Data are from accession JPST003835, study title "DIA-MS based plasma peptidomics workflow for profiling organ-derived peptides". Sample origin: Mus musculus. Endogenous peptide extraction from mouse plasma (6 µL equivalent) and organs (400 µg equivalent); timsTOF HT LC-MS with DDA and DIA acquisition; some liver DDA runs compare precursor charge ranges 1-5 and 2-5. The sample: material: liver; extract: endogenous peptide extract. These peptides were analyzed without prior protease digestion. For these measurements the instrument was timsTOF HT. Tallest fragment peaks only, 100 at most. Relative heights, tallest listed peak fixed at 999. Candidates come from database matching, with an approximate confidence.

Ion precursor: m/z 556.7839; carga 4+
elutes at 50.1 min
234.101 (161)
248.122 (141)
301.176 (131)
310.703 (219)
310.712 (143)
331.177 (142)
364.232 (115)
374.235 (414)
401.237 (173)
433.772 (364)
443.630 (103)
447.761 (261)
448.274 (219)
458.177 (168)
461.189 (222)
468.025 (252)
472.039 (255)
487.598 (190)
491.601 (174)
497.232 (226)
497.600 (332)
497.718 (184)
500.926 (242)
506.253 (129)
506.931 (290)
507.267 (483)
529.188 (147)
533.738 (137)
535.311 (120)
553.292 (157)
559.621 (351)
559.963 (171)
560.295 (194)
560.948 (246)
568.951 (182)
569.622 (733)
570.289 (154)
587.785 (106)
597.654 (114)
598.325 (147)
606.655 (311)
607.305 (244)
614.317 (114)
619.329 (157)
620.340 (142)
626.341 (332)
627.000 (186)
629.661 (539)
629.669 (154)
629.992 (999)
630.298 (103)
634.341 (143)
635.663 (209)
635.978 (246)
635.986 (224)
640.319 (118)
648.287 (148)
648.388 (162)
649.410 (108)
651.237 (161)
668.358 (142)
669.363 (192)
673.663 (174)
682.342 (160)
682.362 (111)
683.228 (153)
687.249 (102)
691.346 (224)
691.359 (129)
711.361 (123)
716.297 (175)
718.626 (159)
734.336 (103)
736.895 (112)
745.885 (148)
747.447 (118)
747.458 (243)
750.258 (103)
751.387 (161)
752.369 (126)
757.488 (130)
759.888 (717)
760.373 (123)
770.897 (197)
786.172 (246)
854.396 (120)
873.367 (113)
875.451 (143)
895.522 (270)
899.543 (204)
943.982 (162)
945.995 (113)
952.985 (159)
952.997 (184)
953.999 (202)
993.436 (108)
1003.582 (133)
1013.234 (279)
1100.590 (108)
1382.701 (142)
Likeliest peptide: HAGRLLVFPMDGSHWLSMLG 99%
Error: -0.7 ppm; Share of listed intensity explained: 21%; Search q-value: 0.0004; Observed mass: 2223.106 Da
Peaks accounted for:
| m/z | ion |
|---|---|
| 535.311 | b5 |
| 648.388 | b6 |
| 747.458 | b7 |
| 374.235 | b7^2+ |
| 447.761 | b8^2+ |
| 619.329 | b11^2+ |
| 691.359 | b13^2+ |
| 759.888 | b14^2+ |
| 506.931 | b14^3+ |
| 568.951 | b15^3+ |
| 606.655 | b16^3+ |
| 952.985 | b17^2+ |
| 635.663 | b17^3+ |
| 553.292 | b10-17^2+ |
| 682.342 | b13-18^2+ |
| 943.982 | b17-18^2+ |
| 507.267 | b14^3+ 13C |